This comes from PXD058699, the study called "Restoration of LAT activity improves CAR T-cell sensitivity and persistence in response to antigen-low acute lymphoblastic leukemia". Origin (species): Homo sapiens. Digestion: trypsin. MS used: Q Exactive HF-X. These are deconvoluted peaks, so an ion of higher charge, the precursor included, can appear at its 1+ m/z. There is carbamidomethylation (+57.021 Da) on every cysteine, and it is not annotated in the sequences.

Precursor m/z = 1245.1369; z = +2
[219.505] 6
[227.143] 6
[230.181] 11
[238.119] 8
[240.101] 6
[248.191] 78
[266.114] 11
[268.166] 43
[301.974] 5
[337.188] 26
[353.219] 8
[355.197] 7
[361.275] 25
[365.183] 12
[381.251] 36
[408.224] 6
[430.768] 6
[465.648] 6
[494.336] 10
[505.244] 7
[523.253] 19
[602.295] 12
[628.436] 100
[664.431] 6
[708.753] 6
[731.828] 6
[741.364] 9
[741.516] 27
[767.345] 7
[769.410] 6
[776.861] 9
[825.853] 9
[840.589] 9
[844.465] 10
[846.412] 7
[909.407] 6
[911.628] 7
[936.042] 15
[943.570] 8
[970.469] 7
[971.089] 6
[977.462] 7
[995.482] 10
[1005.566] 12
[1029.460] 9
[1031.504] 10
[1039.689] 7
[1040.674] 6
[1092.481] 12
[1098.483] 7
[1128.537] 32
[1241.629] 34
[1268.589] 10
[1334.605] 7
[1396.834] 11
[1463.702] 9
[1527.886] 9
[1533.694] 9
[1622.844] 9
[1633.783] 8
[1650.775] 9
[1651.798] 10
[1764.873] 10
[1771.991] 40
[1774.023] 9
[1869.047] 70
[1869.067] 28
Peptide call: EGPVAS[+79.9663]PPFMDLEQAVLPAVIPK[+4.0251]
Conf.: 99%
Other candidates: none found
PTMs: phosphorylation on S6 and a SILAC label on K23
Molecular formula: C111H174[2H]4N25O35PS
Precursor mass error: -1.4 ppm
Explained intensity: 53%
Cleavages seen: 11 of 22
Protein: Serine/threonine-protein kinase WNK1 (WNK1, Q9H4A3)
Species: Homo sapiens
Observed mass: 2488.259 Da
Residues whose order the peaks leave open: E1-S6, P8-F9, D11-E13, P18-V20, P22-K23
Peaks accounted for: [(230.181, "y2-18"), (248.191, "y2"), (266.114, "b3-18"), (268.166, "PVA internal"), (361.275, "y3"), (365.183, "b4-18"), (381.251, "AVLP internal"), (523.253, "b6-98"), (628.436, "y6"), (741.516, "y7"), (840.589, "y8"), (911.628, "y9"), (995.482, "b10-98"), (1039.689, "y10"), (1396.834, "y13"), (1527.886, "y14"), (1650.775, "b16-98"), (1771.991, "y16"), (1869.047, "y17")]